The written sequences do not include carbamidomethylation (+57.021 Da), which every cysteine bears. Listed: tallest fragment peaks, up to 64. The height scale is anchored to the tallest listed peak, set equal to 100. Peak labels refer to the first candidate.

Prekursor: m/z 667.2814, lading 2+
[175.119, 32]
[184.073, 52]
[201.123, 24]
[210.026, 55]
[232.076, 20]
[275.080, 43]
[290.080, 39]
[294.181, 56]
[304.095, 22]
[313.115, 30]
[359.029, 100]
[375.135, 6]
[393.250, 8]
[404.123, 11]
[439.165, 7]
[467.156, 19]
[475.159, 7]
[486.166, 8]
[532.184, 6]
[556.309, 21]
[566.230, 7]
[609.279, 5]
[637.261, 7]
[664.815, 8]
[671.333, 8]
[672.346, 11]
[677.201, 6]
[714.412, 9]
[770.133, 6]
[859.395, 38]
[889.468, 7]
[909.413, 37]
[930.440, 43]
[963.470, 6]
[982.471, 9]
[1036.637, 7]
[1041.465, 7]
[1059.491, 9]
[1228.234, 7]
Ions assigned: y2 (294.181), y3 (393.250), y4 (556.309), y5 (671.333), y7 (859.395), y8 (930.440), y9 (1059.491), b2 (275.080), b3 (404.123), b4 (475.159), b5 (532.184), y9-H2O (1041.465), internal GMD (304.095), internal AGMD (375.135), internal GMDY (467.156)
Proposed peptide: (carb)-ACEAGMDYVFK
P(correct): 90%
Calculated monoisotopic mass: 1332.5479 Da | Error: +0.3 ppm | Share of listed intensity explained: 38% | Backbone bonds with an ion: 8 of 10

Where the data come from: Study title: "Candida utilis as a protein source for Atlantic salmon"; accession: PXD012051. Sample from Salmo salar. Digest: trypsin. Which instrument? Q Exactive.